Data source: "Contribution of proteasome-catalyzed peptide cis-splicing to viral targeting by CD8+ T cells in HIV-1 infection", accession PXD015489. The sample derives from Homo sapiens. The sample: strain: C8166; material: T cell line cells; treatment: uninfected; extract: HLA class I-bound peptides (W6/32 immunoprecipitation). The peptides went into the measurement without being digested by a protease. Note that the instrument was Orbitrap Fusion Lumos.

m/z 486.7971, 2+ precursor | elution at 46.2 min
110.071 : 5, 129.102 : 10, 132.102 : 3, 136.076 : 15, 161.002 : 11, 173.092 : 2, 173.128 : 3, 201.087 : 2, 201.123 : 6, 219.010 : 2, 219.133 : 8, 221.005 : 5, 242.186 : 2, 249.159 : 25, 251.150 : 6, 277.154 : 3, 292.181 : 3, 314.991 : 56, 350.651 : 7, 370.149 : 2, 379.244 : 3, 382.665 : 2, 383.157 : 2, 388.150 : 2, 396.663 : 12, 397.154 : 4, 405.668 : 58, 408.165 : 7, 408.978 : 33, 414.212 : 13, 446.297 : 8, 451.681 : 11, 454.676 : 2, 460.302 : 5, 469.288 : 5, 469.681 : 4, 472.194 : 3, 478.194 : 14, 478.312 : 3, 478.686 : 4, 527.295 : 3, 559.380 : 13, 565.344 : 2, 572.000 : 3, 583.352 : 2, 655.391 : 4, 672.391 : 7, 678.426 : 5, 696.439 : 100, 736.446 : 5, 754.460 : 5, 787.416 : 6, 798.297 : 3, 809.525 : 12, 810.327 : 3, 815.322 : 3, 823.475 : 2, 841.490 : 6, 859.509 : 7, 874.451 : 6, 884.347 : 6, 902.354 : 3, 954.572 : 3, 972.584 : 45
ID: YIHLKVSL
Chance of being right: 0.99
Also possible: none
From protein: PR domain zinc finger protein 10 (PRDM10, Q9NQV6)
Organism: Homo sapiens
Measured neutral mass: 971.580 Da
Residues whose order the peaks leave open: none
Assignments: 110.071 immonium H; 132.102 y1+; 136.076 immonium Y; 201.123 y2-H2O+; 219.133 y2+; 249.159 a2+; 277.154 b2+; 379.244 internal HLK; 414.212 b3+; 446.297 y4+; 478.312 internal HLKV; 527.295 b4+; 559.380 y5+; 655.391 b5+; 678.426 y6-H2O+; 696.439 y6+; 736.446 b6-H2O+; 754.460 b6+; 809.525 y7+; 823.475 b7-H2O+; 841.490 b7+; 972.584 p+